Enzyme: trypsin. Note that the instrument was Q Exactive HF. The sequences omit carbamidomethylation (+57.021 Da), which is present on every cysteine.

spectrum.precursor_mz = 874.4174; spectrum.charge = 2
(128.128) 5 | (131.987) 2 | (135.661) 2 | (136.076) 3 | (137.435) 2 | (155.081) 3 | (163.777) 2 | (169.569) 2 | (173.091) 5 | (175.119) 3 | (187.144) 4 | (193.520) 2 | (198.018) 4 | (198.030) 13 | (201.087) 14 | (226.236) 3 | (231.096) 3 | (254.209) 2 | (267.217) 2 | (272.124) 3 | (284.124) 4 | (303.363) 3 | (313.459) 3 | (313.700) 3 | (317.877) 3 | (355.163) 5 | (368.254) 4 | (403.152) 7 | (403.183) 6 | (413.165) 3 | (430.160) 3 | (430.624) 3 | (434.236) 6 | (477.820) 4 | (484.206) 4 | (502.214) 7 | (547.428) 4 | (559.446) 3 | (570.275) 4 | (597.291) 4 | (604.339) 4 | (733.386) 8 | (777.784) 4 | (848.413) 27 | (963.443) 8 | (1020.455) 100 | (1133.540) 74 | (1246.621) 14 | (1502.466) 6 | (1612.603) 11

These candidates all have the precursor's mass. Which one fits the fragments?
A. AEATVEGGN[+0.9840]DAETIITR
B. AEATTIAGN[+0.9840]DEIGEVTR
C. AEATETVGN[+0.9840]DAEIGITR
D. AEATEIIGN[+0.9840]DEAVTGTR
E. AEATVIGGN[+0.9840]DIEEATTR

Choose D, AEATEIIGN[+0.9840]DEAVTGTR. How many b and y ions does each candidate match? 3 for A, 3 for B, 5 for C, 12 for D and 3 for E.

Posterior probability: 0.99
Fragment ions: y(10) 1020.455, y(11) 1133.540, y(8) 848.413, y(12) 1246.621, b(2) 201.087, y(7) 733.386, y(9) 963.443, b(5) 502.214, y(4) 434.236, a(2) 173.091, b(4)-H2O 355.163, y(6) 604.339, b(5)-H2O 484.206, b(6)-H2O 597.291, b(3) 272.124, internal TE 231.096, y(1) 175.119